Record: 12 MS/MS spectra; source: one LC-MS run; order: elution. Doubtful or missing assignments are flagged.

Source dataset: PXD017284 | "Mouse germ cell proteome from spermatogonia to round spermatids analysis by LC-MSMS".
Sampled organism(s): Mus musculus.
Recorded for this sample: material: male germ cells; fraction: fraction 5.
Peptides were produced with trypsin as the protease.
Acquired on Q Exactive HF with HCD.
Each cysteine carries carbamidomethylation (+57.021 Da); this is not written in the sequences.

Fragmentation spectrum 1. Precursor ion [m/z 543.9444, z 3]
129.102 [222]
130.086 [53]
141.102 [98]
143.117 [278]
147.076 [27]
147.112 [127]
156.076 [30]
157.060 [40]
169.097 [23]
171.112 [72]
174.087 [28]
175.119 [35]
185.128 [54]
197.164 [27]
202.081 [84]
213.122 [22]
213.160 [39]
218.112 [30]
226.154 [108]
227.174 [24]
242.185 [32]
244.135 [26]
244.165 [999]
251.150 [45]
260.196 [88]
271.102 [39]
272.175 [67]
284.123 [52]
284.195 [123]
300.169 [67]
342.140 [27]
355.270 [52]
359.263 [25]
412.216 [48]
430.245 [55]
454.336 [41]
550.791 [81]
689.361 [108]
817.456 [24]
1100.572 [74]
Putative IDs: {"AVNSSAPADKPLSNMK": "90%"}
Explained peaks: 147.11 is y1, 689.36 is y6, 817.46 is y7, 1100.57 is y10, 550.79 is y10^2+, 171.11 is b2, 129.10 is y1-H2O, 130.09 is y1-NH3, 143.12 is a2, 284.12 is int. PAD, 412.22 is int. PADK

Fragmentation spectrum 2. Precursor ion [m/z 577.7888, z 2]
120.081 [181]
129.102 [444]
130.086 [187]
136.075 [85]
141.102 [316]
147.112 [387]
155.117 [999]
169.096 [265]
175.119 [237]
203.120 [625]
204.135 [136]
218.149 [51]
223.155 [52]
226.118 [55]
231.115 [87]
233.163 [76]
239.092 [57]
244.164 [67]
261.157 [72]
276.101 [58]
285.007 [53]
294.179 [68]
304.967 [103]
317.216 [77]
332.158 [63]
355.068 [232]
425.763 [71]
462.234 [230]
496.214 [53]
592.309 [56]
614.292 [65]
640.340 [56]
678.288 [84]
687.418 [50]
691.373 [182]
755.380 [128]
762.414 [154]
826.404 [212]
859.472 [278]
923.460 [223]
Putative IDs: {"VMPAYM[Oxidation]QAVK selected as M+1": "99%"}
Explained peaks: 147.11 is y1, 317.22 is y3, 592.31 is y5, 826.40 is y7, 923.46 is y8, 462.23 is y8^2+, 231.12 is b2, 129.10 is y1-H2O, 130.09 is y1-NH3, 691.37 is y6-CH4SO, 762.41 is y7-CH4SO, 203.12 is a2, 332.16 is int. PAY, 678.29 is int. PAYM[Oxidation]QA, 136.08 is imm(Y)

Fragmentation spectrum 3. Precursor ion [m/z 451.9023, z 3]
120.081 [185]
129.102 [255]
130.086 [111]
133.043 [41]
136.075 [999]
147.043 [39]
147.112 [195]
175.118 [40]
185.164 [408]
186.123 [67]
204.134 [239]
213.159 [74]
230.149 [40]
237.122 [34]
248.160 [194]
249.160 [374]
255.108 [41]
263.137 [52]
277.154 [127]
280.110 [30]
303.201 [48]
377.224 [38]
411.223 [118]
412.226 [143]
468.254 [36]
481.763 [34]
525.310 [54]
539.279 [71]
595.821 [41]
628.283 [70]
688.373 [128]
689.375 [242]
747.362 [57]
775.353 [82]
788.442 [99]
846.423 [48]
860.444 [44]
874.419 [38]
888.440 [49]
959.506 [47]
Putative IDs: {"YIDRPVCFVGK": "99%"}
Explained peaks: 147.11 is y1, 204.13 is y2, 303.20 is y3, 481.76 is y8^2+, 539.28 is y9^2+, 595.82 is y10^2+, 277.15 is b2, 129.10 is y1-H2O, 130.09 is y1-NH3, 186.12 is y2-H2O, 249.16 is a2, 468.25 is int. DRPV, 120.08 is imm(F), 133.04 is imm(C(cam)), 136.08 is imm(Y)

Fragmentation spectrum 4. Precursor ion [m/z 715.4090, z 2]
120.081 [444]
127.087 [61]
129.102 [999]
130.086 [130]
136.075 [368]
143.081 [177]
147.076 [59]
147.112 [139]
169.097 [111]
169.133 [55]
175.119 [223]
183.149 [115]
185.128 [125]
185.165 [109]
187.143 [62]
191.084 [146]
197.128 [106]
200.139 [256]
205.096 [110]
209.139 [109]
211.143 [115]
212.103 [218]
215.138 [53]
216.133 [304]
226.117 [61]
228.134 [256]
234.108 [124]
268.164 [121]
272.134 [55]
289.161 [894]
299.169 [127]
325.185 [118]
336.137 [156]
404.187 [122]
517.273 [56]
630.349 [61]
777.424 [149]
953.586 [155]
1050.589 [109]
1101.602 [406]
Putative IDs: {"LSKPNIFILN[Deamidated]NR": "99%"}
Explained peaks: 175.12 is y1, 289.16 is y2, 404.19 is y3, 517.27 is y4, 630.35 is y5, 777.42 is y6, 1101.60 is y9, 272.13 is y2-NH3, 325.19 is int. PNI, 120.08 is imm(F)

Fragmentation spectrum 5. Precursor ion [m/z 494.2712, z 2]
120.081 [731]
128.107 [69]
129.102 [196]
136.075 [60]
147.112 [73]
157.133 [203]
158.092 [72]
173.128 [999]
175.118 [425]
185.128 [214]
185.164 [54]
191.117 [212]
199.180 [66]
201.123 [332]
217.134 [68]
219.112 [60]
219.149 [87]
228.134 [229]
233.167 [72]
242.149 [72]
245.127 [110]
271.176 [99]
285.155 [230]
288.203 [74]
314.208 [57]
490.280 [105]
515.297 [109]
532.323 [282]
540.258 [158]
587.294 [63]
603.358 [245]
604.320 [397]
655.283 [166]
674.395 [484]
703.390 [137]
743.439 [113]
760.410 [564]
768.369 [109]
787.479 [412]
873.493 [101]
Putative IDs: {"[Carbamyl]-ALGVNAMLR": "85%", "another sequence or form": "15%"}
Explained peaks: 175.12 is y1, 288.20 is y2, 490.28 is y4, 604.32 is y5, 703.39 is y6, 760.41 is y7, 873.49 is y8, 228.13 is b2, 285.16 is b3, 158.09 is y1-NH3, 271.18 is y2-NH3, 587.29 is y5-NH3

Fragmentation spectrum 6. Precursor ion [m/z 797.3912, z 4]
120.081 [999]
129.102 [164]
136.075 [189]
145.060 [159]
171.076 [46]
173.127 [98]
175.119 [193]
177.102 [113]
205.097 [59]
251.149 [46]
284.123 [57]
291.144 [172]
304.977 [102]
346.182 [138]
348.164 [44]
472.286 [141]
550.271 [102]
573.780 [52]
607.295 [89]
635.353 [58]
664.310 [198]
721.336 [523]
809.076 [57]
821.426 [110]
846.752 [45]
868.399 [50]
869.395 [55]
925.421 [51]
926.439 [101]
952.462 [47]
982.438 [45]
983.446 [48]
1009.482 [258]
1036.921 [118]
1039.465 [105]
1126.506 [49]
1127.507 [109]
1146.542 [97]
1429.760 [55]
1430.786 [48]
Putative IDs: {"SGSTDSLNPRPQTTISPADLHGMWYPTVR selected as M+2": "90%"}
Explained peaks: 175.12 is y1, 472.29 is y4, 635.35 is y5, 821.43 is y6, 952.46 is y7, 1009.48 is y8, 1146.54 is y9, 573.78 is y9^2+, 145.06 is b2, 284.12 is int. PAD, 136.08 is imm(Y)

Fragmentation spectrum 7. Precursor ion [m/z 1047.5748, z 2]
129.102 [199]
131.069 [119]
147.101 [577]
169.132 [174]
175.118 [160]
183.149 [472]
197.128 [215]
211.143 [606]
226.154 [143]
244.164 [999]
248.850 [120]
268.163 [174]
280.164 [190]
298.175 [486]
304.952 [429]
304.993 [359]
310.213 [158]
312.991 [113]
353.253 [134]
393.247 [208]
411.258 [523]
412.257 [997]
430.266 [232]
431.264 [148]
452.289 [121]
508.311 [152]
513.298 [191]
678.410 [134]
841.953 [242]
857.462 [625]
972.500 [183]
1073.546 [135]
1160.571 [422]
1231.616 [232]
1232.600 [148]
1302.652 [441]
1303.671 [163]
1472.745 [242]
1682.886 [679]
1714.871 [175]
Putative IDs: {"LPVTPLGLAASTN[Deamidated]GSSITPAPK selected as M+1": "90%"}
Explained peaks: 244.16 is y2, 412.26 is y4, 513.30 is y5, 857.46 is y9, 972.50 is y10, 1073.55 is y11, 1160.57 is y12, 1231.62 is y13, 1302.65 is y14, 1472.75 is y16, 1682.89 is y18, 841.95 is y18^2+, 211.14 is b2, 310.21 is b3, 411.26 is b4, 508.31 is b5, 678.41 is b7, 129.10 is y1-H2O, 226.15 is y2-H2O, 298.18 is y3-NH3, 393.25 is b4-H2O, 183.15 is a2, 169.13 is int. PV-CO, 197.13 is int. PV, 268.16 is int. PLG

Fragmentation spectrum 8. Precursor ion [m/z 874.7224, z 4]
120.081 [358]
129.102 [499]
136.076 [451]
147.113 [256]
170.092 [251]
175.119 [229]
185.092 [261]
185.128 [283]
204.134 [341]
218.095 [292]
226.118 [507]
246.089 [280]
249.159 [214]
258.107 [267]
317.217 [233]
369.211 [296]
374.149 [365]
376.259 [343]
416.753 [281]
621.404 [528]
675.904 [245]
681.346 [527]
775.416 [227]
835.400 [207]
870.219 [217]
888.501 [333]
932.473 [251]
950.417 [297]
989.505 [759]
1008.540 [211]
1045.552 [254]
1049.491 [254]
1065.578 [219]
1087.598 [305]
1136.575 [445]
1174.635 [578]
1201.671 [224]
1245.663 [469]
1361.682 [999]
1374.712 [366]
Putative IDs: {"YLNEIKPPIIHYDLKPGNILLVDGTACGEIK selected as M+2": "60%", "another sequence or form": "40%"}
Explained peaks: 147.11 is y1, 835.40 is y8, 950.42 is y9, 1049.49 is y10, 129.10 is y1-H2O, 249.16 is a2, 136.08 is imm(Y)

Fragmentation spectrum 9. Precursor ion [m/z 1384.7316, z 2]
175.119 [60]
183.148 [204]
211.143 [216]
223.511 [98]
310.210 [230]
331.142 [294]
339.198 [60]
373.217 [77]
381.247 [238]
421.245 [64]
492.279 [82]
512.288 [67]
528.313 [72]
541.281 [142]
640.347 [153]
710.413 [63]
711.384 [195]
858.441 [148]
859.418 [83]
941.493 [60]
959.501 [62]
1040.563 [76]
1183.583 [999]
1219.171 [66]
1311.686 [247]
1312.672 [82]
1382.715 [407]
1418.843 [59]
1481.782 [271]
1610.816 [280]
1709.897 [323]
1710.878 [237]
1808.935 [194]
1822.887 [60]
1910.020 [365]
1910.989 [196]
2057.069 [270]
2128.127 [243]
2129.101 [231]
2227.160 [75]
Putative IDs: {"MAQPIVAFTVVEVAKPNIGENWPTR selected as M+1": "99%"}
Explained peaks: 175.12 is y1, 373.22 is y3, 859.42 is y7, 1183.58 is y10, 1311.69 is y11, 1382.72 is y12, 1481.78 is y13, 1610.82 is y14, 1709.90 is y15, 1808.94 is y16, 1910.02 is y17, 2057.07 is y18, 2128.13 is y19, 2227.16 is y20, 1219.17 is y22^2+, 331.14 is b3, 541.28 is b5, 640.35 is b6, 711.38 is b7, 858.44 is b8, 959.50 is b9, 941.49 is b9-H2O, 1040.56 is b10-H2O, 183.15 is int. PI-CO, 211.14 is int. PI, 310.21 is int. PIV, 381.25 is int. PIVA, 528.31 is int. PIVAF

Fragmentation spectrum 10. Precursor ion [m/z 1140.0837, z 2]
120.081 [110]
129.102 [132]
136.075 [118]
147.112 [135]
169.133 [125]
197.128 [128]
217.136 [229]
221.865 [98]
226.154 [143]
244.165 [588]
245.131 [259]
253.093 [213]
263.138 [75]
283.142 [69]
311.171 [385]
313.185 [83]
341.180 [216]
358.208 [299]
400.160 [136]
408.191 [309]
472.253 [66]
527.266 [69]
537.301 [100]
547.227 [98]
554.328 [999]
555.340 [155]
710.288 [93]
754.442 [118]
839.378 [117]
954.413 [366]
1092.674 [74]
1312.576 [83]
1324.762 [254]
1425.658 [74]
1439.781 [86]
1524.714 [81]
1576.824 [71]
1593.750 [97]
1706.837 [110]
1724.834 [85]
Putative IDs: {"MIYFFHDPNFLVSIPVNPK selected as M+1": "99%"}
Explained peaks: 147.11 is y1, 244.17 is y2, 358.21 is y3, 554.33 is y5, 754.44 is y7, 1324.76 is y12, 1439.78 is y13, 1576.82 is y14, 245.13 is b2, 408.19 is b3, 839.38 is b6, 954.41 is b7, 1312.58 is b10, 1425.66 is b11, 1524.71 is b12, 1724.83 is b14, 129.10 is y1-H2O, 226.15 is y2-H2O, 341.18 is y3-NH3, 537.30 is y5-NH3, 1593.75 is b13-H2O, 1706.84 is b14-H2O, 217.14 is a2, 169.13 is int. PV-CO, 197.13 is int. PV, 253.09 is int. HD, 311.17 is int. PVN, 400.16 is int. FHD, 472.25 is int. PNFL, 547.23 is int. FFHD, 120.08 is imm(F), 136.08 is imm(Y)

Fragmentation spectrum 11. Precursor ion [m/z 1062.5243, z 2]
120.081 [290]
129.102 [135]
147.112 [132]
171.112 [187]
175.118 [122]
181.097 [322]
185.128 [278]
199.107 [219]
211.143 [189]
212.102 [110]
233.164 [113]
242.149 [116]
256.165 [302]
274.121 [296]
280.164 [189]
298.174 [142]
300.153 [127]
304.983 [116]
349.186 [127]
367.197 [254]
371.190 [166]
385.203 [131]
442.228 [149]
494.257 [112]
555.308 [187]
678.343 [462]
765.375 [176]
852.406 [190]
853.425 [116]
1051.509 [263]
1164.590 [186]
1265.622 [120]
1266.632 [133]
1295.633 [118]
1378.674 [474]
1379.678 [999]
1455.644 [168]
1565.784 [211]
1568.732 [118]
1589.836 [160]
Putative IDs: {"IAAVEALCMLAQSSPSFAEK selected as M+1": "98%"}
Explained peaks: 147.11 is y1, 494.26 is y4, 678.34 is y6, 765.38 is y7, 852.41 is y8, 1051.51 is y10, 1164.59 is y11, 1295.63 is y12, 1455.64 is y13, 1568.73 is y14, 185.13 is b2, 256.17 is b3, 555.31 is b6, 129.10 is y1-H2O, 242.15 is int. AAV, 300.15 is int. AVE, 371.19 is int. AAVE, 120.08 is imm(F)

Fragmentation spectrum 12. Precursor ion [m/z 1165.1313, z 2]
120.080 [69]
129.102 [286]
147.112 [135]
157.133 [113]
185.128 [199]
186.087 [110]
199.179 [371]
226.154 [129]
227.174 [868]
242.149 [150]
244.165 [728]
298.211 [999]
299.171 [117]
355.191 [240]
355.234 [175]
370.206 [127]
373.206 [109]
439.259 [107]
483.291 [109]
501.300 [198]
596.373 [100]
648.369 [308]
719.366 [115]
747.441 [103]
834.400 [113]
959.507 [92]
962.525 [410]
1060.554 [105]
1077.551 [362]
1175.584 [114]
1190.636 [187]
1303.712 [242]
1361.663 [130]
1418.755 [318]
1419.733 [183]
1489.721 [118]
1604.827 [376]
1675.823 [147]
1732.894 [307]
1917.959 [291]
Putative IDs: {"LLALGQGAWDLIDSQVFKEPK selected as M+1": "99%"}
Explained peaks: 147.11 is y1, 244.17 is y2, 373.21 is y3, 501.30 is y4, 648.37 is y5, 747.44 is y6, 962.53 is y8, 1077.55 is y9, 1190.64 is y10, 1303.71 is y11, 1418.76 is y12, 1604.83 is y13, 1732.89 is y15, 1917.96 is y17, 227.17 is b2, 298.21 is b3, 596.37 is b6, 129.10 is y1-H2O, 226.15 is y2-H2O, 483.29 is y4-H2O, 199.18 is a2, 157.13 is int. LA-CO, 185.13 is int. LA, 186.09 is int. GQ, 242.15 is int. ALG, 299.17 is int. LGQ, 355.23 is int. LALG, 370.21 is int. ALGQ, 120.08 is imm(F)